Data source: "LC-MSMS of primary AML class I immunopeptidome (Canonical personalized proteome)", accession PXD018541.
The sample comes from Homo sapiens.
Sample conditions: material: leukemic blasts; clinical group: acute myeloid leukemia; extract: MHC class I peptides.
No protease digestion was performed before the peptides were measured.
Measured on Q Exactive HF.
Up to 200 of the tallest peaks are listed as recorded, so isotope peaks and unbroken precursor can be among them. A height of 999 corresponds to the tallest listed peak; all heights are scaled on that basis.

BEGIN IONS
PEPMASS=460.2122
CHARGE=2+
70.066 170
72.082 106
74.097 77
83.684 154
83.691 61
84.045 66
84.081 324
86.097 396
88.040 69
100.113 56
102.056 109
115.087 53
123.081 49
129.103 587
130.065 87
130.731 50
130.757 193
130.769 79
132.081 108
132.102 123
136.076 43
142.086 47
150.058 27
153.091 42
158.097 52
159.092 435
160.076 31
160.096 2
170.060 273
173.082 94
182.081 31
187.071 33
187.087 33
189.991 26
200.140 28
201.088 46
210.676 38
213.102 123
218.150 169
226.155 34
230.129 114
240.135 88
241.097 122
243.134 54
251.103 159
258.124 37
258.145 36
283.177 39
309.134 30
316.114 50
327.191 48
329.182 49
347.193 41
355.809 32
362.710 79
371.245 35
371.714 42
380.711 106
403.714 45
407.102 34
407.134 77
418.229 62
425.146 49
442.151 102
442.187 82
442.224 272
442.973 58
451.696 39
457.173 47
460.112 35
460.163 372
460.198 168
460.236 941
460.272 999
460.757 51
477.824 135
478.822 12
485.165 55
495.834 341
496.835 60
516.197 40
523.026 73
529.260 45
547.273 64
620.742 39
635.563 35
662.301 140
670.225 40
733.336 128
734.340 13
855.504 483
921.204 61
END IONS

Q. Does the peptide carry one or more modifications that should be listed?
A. The answer is no.

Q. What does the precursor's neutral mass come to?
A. Using (m/z − 1.00728) × 2, the mass is 918.410 Da.

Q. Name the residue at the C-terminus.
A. Alanine, i.e. A.

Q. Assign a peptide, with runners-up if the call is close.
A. WADEAEKA
Conf.: confident, 99%

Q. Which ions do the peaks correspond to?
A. 84.045 = immonium E-H2O, 84.081 = immonium K-NH3, 88.040 = immonium D, 102.056 = immonium E, 159.092 = immonium W, 160.096 = immonium W 13C, 200.140 = y2-H2O, 218.150 = y2, 230.129 = a2, 258.124 = b2, 329.182 = y3-H2O, 347.193 = y3, 418.229 = y4, 451.696 = precursor-NH3²⁺, 529.260 = y5-H2O, 547.273 = y5, 662.301 = y6, 733.336 = y7, 734.340 = y7 13C